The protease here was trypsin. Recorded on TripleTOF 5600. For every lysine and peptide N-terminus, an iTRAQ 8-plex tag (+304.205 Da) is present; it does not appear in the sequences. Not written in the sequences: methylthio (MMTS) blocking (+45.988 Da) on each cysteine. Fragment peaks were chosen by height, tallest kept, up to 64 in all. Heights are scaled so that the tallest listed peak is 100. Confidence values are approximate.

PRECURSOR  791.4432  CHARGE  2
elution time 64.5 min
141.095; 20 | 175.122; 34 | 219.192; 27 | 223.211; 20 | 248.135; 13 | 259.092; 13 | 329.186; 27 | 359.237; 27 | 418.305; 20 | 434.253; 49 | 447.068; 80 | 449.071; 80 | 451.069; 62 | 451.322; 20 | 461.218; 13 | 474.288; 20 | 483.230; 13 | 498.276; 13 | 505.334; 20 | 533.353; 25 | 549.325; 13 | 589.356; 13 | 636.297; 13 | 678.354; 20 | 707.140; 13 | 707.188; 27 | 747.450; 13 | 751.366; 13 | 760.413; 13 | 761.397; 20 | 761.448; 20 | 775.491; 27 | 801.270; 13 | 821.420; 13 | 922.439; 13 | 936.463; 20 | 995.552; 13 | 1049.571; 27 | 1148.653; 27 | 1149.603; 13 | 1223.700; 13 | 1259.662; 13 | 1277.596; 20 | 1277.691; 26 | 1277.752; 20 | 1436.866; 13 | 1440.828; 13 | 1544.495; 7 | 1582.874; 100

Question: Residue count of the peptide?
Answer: Residues: 11.

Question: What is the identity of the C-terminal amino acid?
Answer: R, that is, arginine.

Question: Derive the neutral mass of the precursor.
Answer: 1580.872 Da, which is the difference m/z − 1.00728 multiplied by 2.

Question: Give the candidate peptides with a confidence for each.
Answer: EVLDSFLDLAR
Confidence in the match: almost certain, 99%

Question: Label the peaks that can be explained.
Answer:
175.122 y1
359.237 y3
434.253 b1
505.334 a2
761.448 b4
936.463 y8
995.552 b6
1049.571 y9
1148.653 y10